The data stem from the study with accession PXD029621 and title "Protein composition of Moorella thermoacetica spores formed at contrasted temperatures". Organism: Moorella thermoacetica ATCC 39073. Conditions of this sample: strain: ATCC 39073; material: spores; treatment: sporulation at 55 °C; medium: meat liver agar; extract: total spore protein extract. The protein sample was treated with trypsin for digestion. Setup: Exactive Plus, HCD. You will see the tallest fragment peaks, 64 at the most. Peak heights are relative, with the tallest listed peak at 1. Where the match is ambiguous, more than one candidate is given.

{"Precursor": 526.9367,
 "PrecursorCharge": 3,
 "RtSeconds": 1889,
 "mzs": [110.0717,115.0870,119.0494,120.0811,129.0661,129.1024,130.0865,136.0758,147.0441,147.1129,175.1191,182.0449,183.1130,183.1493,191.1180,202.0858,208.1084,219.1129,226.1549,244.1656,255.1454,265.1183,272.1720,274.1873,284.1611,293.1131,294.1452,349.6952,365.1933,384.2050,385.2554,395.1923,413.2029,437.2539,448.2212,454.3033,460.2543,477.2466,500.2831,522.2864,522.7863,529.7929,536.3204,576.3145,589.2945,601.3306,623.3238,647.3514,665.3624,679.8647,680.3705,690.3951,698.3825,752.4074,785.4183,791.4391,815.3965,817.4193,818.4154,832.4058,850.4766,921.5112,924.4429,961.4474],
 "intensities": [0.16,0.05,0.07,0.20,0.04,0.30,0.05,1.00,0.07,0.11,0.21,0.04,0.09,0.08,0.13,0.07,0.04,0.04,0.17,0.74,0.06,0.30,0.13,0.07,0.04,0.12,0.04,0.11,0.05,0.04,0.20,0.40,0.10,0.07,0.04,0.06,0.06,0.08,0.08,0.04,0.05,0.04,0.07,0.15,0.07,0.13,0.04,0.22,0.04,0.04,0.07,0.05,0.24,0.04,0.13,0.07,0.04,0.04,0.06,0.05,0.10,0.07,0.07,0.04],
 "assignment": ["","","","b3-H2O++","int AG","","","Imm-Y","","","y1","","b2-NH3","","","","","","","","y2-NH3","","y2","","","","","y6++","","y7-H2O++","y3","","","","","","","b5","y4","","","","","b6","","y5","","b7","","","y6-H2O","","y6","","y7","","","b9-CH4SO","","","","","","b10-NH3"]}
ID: KAGGYVAM[Oxidation]SPTDIPR
Assignment confidence: near certain, 99%
Also possible: none found
Molecular formula: C68H111N19O22S; Matched intensity: 42%; Cleavages seen: 10 of 14; Order taken from the database: K1-Y5